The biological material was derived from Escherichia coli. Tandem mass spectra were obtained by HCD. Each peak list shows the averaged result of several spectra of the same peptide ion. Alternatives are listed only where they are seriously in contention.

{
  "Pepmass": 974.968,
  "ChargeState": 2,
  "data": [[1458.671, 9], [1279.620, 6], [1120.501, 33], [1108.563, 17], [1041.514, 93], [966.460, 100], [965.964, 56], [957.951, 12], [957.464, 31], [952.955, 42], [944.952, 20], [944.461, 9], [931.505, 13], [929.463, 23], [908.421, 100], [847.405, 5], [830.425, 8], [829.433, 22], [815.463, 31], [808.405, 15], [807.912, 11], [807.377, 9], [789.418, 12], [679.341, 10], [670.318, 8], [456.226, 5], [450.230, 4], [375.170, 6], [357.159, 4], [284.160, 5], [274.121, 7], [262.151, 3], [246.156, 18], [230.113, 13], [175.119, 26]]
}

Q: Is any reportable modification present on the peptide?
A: Yes. Mods: carbamidomethylation on C2.

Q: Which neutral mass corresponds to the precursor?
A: Multiplying (m/z − 1.00728) by 2 gives a neutral mass of 1947.921 Da.

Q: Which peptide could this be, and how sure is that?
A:
1. LC(+57.02)TVAQRPDTHGYSTSR | 0.99

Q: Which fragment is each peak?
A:
- 175.119: y1
- 262.151: y2
- 274.121: b2
- 357.159: b3-H2O
- 375.170: b3
- 450.230: y4
- 456.226: b4-H2O
- 670.318: y6
- 807.377: y7
- 829.433: b7
- 830.425: b7 13C
- 908.421: y8
- 965.964: precursor-H2O++
- 966.460: precursor-NH3++
- 1041.514: b9
- 1120.501: y10
- 1279.620: b11
- 1458.671: y13-NH3

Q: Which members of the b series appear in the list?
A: b2, b3, b7, b9 and b11.